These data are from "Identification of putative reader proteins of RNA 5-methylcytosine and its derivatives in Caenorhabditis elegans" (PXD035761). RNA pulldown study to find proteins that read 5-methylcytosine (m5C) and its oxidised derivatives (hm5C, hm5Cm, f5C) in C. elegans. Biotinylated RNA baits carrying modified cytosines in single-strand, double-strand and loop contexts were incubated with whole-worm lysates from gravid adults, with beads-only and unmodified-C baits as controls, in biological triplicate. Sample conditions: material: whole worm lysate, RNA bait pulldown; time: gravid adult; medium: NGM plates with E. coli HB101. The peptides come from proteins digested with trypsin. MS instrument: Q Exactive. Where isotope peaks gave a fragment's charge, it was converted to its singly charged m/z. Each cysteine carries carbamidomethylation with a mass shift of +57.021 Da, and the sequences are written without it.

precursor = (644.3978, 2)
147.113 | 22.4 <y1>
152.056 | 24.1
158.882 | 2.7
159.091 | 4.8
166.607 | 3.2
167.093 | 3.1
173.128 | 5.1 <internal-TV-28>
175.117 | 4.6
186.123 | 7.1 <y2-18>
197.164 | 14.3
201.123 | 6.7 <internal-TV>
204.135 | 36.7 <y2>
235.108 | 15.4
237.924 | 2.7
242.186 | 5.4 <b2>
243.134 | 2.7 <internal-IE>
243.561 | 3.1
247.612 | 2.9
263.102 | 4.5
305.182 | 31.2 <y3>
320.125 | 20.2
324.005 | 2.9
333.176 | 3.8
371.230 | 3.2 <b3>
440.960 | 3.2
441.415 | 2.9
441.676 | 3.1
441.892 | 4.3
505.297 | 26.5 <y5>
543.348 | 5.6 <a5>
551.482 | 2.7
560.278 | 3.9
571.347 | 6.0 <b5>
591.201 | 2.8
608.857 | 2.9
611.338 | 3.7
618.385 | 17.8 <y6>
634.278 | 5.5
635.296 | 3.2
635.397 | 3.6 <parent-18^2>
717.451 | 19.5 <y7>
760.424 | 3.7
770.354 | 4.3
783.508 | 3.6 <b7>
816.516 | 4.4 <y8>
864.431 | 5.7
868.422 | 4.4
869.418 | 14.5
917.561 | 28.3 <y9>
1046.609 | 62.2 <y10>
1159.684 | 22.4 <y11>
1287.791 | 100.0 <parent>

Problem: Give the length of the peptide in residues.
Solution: Length: 12 residues.

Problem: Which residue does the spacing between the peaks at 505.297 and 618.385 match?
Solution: For a gap of 113.088, the match is leucine or isoleucine (L/I), with residue mass 113.084.

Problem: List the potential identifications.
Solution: KIETVVLSITGK (confidence 0.99)

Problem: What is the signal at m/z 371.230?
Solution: The signal at m/z 371.230 corresponds to b3, namely the first 3 residues (KIE), charge 1+.

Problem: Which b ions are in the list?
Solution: b2, b3, b5 and b7.